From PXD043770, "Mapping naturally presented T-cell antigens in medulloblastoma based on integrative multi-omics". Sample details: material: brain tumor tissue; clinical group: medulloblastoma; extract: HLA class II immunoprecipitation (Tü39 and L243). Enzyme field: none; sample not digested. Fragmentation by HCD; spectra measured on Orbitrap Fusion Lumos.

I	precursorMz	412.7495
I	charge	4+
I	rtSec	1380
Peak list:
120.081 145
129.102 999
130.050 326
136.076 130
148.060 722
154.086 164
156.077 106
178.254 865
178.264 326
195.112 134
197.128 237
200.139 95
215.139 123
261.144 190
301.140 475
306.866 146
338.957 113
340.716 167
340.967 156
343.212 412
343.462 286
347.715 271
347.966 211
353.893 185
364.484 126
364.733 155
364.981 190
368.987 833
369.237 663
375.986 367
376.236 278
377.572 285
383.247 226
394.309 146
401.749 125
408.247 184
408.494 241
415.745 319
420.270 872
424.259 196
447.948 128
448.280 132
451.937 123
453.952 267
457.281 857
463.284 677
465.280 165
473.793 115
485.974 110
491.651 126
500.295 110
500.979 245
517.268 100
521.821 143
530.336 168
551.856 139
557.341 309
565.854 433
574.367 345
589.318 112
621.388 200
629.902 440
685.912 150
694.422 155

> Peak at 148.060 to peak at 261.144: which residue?
Peak-to-peak difference 113.084; matches leucine or isoleucine (L/I), residue mass 113.084.

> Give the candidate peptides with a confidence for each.
#1 LRARRGHVLAKELE | 99%

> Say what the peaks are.
130.05 -> y1-H2O; 148.06 -> y1; 261.14 -> y2; 353.89 -> b9(3+); 377.57 -> b10(3+); 408.25 -> precursor-H2O(4+); 408.49 -> precursor-NH3(4+); 415.75 -> b7-NH3(2+); 420.27 -> b11(3+); 424.26 -> b7(2+); 463.28 -> b12(3+); 465.28 -> b8-NH3(2+); 473.79 -> b8(2+); 500.98 -> b13(3+); 521.82 -> b9-NH3(2+); 530.34 -> b9(2+); 557.34 -> b10-NH3(2+); 565.85 -> b10(2+); 589.32 -> y5; 621.39 -> b11-NH3(2+); 629.90 -> b11(2+); 685.91 -> b12-NH3(2+); 694.42 -> b12(2+)

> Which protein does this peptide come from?
Insulin-like growth factor 2 (IGF2, P01344), residues 134 to 147.

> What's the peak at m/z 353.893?
m/z: 353.893 | Ion: b9(3+) | Description: the first 9 residues (LRARRGHVL), charge 3+